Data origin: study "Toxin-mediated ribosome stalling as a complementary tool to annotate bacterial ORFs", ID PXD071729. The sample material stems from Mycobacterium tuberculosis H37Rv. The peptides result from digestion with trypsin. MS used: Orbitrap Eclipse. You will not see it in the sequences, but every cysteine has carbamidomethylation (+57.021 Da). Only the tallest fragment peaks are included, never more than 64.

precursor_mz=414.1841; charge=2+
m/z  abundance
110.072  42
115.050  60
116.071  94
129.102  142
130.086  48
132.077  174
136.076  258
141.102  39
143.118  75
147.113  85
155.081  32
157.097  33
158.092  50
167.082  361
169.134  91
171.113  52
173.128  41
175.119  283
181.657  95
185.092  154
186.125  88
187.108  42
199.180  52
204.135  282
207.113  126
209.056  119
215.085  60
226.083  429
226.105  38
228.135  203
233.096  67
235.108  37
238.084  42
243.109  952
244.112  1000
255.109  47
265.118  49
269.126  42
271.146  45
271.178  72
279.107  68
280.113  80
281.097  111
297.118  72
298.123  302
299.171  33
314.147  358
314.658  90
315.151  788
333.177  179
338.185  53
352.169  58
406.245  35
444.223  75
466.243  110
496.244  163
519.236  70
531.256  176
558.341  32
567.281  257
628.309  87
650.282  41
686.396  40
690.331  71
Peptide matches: {"EMAYEGK": "high"}
Theoretical neutral mass: 826.3531 Da
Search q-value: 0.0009
Taxon: Mycobacterium tuberculosis
Measured neutral mass: 826.354 Da
Stretches of unproven order: E1-M2
Annotation: {"129.102": "y1-H2O", "130.086": "y1-NH3", "136.076": "immonium Y", "147.113": "y1", "186.125": "y2-H2O", "187.108": "y2-NH3", "204.135": "y2", "233.096": "a2", "333.177": "y3", "496.244": "y4", "567.281": "y5"}